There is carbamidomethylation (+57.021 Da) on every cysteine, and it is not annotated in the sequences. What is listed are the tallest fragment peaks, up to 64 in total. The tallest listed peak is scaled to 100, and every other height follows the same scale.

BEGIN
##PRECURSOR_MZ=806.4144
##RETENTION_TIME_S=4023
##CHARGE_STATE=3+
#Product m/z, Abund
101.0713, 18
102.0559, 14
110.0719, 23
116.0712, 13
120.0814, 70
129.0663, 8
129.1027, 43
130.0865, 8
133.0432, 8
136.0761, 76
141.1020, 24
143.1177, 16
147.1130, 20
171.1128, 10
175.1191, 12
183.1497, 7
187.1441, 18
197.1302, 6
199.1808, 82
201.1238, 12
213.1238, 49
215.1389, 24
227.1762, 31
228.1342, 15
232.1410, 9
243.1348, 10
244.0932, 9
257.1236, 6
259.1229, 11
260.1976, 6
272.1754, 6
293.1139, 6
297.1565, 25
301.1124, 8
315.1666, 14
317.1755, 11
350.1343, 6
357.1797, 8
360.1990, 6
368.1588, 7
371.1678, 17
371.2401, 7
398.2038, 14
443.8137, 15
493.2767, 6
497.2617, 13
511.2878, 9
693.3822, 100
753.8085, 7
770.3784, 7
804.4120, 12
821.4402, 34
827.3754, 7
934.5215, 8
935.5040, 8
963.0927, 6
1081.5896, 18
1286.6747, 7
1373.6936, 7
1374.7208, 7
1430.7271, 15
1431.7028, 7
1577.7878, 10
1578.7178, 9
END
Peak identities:
101.0713	Q immonium
102.0559	E immonium
110.0719	H immonium
120.0814	F immonium
129.0663	internal-AG
136.0761	Y immonium
175.1191	y(1)
197.1302	internal-PV
199.1808	a(2)
215.1389	internal-LE-28
227.1762	b(2)
232.1410	y(2)
243.1348	internal-LE
244.0932	internal-QD
257.1236	internal-AGQ
293.1139	internal-YE
301.1124	internal-GQD
350.1343	internal-GYE
357.1797	internal-QDI
360.1990	y(3)
368.1588	internal-FGY
497.2617	y(4)
693.3822	y(6)
804.4120	y(7)-17
821.4402	y(7)
934.5215	y(8)
1081.5896	y(9)
1373.6936	y(11)
1430.7271	y(12)
1577.7878	y(13)
Potential peptides:
#1 LLEAGQDIFGYEFIQPVHQGR [confident, 99%]
Modified residues: none
Molecular formula: C111H165N29O32
Precursor mass error: +1.6 ppm
Explained intensity: 59%
Bonds covered: 12 of 20

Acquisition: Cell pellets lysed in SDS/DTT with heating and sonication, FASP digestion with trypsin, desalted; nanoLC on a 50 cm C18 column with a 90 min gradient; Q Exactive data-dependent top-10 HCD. Sample conditions: material: cell pellet. The protease here was trypsin. The spectra were recorded on Q Exactive.